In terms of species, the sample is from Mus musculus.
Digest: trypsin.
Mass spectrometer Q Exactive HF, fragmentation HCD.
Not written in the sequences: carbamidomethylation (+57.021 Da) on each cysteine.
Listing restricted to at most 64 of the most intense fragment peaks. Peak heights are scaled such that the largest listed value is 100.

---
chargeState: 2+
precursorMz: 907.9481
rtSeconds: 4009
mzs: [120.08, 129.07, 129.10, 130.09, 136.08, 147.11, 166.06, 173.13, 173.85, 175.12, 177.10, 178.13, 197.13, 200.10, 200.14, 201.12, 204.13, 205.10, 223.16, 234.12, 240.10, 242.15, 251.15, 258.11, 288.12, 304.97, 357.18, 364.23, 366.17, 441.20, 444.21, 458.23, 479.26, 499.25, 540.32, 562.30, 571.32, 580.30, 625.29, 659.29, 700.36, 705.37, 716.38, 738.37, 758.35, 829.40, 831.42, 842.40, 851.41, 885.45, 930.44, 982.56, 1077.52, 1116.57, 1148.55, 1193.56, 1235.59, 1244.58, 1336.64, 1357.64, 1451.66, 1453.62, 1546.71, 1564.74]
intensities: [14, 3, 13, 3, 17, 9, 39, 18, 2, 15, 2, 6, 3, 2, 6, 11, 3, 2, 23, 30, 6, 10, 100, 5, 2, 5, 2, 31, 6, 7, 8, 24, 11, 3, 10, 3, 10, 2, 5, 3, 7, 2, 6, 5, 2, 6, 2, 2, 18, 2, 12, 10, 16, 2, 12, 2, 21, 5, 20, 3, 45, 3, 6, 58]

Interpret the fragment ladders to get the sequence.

Precursor (2+) at m/z 907.9481: neutral mass 1813.882 Da.

Reading from the C-terminal end, the y series starts at water plus a proton (19.018):
y1 175.12: +156.10 = R
y(n) 458.23: +283.11 = a gap, not read here
y(n) 571.32: +113.09 = L/I
y(n) 700.36: +129.04 = E
y(n) 829.40: +129.04 = E
y(n) 930.44: +101.04 = T
y(n) 1077.52: +147.08 = F
y(n) 1148.55: +71.03 = A
y(n) 1235.59: +87.04 = S
y(n) 1336.64: +101.05 = T
y(n) 1451.66: +115.02 = D
y(n) 1564.74: +113.08 = L/I
MH+ exceeds the last y ion by 250.15, corresponding to maybe H + L/I; order not shown

Series: b; read from: N-terminus; start: a proton (1.007):
b2 251.15: +250.14 = maybe H + L/I; order not shown
b3 364.23: +113.08 = L/I
b4 479.26: +115.03 = D
b5 580.30: +101.04 = T
b7 738.37: +158.07 = maybe A + S, or G + T; order not shown
b8 885.45: +147.08 = F
b(n) 1244.58: +359.13 = a gap, not read here

Reading, N- to C-terminus: [250.14]LDTSAFTEEL[283.11]R (unresolved stretches are given as masses). L = Leu or Ile.

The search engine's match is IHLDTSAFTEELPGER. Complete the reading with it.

- IH: calculated 250.143, observed 250.14
- PGE: calculated 283.117, observed 283.11
Whole peptide: calculated 1813.885 Da, measured 1813.882.

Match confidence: 99%
Ions assigned:
175.12 y1 +R
458.23 y4 +PGE
571.32 y5 +L
700.36 y6 +E
829.40 y7 +E
930.44 y8 +T
1077.52 y9 +F
1148.55 y10 +A
1235.59 y11 +S
1336.64 y12 +T
1451.66 y13 +D
1564.74 y14 +L
851.41 y15 2+ +H
251.15 b2 +IH
364.23 b3 +L
479.26 b4 +D
580.30 b5 +T
738.37 b7 +SA
885.45 b8 +F
1244.58 b11 +TEE
1357.64 b12 +L
441.20 y4-NH3
1546.71 y14-H2O
842.40 y15-H2O 2+
562.30 b5-H2O
223.16 a2
366.17 HLD internal
120.08 F immonium